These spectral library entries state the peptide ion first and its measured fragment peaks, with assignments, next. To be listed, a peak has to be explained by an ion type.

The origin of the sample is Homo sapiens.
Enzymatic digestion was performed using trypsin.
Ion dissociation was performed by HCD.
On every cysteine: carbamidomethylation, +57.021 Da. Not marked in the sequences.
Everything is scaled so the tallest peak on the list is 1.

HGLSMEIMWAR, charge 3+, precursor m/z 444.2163
[
110.071/0.10 Imm-H
159.091/0.23 Imm-W
175.118/0.37 y1
195.087/0.18 b2
208.107/0.07 y3-NH3²⁺
229.128/0.07 y2-NH3
246.155/0.23 y2
290.130/0.09 internal MW-CO
290.160/0.10 b3-H2O
308.170/0.10 b3
318.126/0.08 internal MW
377.191/0.26 b4-H2O
395.201/0.20 b4
415.208/0.10 y3-NH3
432.233/0.96 y3
508.230/0.15 b5-H2O
526.241/0.24 b5
563.273/1.00 y4
627.290/0.08 a6
637.271/0.10 b6-H2O
655.284/0.63 b6
676.357/0.28 y5
768.369/0.14 b7
]
Estimated probability: 99%

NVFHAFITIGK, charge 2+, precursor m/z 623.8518
[
110.072/0.44 Imm-H
120.081/0.50 Imm-F
129.103/0.49 y1-H2O
130.087/0.23 y1-NH3
147.113/0.34 y1
186.124/1.00 a2
204.135/0.61 y2
214.119/0.42 b2
285.135/0.21 internal FH
317.219/0.18 y3
356.172/0.12 internal FHA
361.188/0.11 b3
418.267/0.17 y4
443.762/0.31 y8²⁺
498.248/0.12 b4
517.296/0.27 y9²⁺
569.284/0.18 b5
678.420/0.17 y6
716.353/0.17 b6
749.458/0.35 y7
829.438/0.12 b7
886.518/0.28 y8
912.474/0.17 b8-H2O
1033.585/0.25 y9
]
Estimated probability: 99%

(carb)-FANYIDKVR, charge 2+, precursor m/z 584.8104
[
120.081/1.00 Imm-F
136.076/0.18 Imm-Y
163.087/0.36 a1
175.119/0.18 y1
186.088/0.09 internal AN
191.082/0.33 b1
262.118/0.09 b2
402.282/0.17 y3
517.311/0.16 y4
630.391/0.19 y5
793.457/0.17 y6
890.473/0.06 y7-NH3
907.494/0.16 y7
978.539/0.09 y8
]
Estimated probability: 99%

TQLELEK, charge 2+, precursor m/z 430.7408
[
129.103/0.08 y1-H2O
130.087/0.06 y1-NH3
147.113/0.13 y1
202.119/0.03 a2
212.104/0.12 b2-H2O
215.139/0.03 internal LE-CO
225.123/0.03 internal LE-H2O
230.114/0.50 b2
243.135/0.11 internal LE
258.146/0.09 y2-H2O
276.156/0.10 y2
325.187/0.03 b3-H2O
343.198/0.03 b3
356.219/0.04 internal LEL
389.241/0.17 y3
485.262/0.03 internal LELE
500.275/0.06 y4-H2O
518.285/0.13 y4
631.368/1.00 y5
742.401/0.16 y6-NH3
759.426/0.06 y6
]
Estimated probability: 99%